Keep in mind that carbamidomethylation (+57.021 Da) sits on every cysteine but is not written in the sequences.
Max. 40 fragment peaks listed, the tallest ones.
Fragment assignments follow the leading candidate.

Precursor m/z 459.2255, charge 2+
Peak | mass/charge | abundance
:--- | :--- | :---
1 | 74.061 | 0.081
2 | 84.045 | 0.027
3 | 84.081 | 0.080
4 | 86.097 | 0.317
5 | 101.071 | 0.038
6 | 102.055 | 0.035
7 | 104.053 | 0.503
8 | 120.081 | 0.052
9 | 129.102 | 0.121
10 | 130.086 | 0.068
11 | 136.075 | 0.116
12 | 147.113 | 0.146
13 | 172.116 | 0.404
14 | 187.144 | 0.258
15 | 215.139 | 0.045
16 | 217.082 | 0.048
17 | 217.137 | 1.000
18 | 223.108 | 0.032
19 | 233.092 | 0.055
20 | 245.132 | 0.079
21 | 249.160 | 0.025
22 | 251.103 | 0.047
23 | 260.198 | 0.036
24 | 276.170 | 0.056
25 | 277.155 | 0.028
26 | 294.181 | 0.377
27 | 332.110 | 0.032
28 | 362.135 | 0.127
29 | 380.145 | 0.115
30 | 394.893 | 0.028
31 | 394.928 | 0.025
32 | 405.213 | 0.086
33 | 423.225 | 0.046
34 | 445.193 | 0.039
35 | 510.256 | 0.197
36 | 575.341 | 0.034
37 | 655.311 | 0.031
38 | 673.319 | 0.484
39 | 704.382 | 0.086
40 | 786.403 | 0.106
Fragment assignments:
217.137: a2
104.053: imm. M
673.319: y5
294.181: y2
86.097: imm. L/I
510.256: y4
147.113: y1
362.135: int YSE-H2O
129.102: y1-H2O
136.075: imm. Y
380.145: int YSE
786.403: y6
405.213: y3-H2O
84.081: imm. K-NH3
245.132: b2
130.086: y1-NH3
276.170: y2-H2O
233.092: int YS-H2O
120.081: imm. F
217.082: int SE
251.103: int YS
423.225: y3
102.055: imm. E
223.108: int YS-CO
655.311: y5-H2O
277.155: y2-NH3
84.045: imm. E-H2O
Match: MIYSEFK
Confidence in the match: 99%
Chemical formula: C43H64N8O12S | Error: +0.0 ppm | Backbone bonds with an ion: 6 of 6 | Stretches of unproven order: none

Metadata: Source species: Schistosoma mansoni. Experimental condition: material: esophageal fragment; time: adult, 45 days after mouse infection. Digestion was done with trypsin.